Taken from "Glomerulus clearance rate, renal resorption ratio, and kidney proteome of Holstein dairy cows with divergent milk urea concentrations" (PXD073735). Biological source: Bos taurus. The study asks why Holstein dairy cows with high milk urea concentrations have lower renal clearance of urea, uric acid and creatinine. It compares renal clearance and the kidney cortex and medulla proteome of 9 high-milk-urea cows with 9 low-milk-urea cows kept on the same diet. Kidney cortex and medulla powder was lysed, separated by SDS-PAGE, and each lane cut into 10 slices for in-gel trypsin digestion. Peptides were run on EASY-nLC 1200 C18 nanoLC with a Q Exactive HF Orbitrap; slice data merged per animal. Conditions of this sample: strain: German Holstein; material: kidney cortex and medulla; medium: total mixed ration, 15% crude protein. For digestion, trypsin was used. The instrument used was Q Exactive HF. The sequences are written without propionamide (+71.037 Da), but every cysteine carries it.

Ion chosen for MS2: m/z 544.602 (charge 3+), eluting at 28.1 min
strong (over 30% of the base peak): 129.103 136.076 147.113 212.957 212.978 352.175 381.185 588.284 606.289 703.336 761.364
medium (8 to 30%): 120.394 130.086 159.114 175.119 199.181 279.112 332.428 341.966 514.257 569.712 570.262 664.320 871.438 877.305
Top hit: KFQSDPPAPSDDSIK 90%
Modifications: none
Order not fixed by the main ion series: K1-D5, P7-A8, S10-I14
Ions assigned: 129.103 -> y_1-H2O, 130.086 -> y_1-NH3, 147.113 -> y_1, 352.175 -> b_6^2, 381.185 -> y_7^2, 588.284 -> b_5-H2O, 606.289 -> b_5, 664.320 -> y_6, 703.336 -> b_6, 761.364 -> y_7, 871.438 -> b_8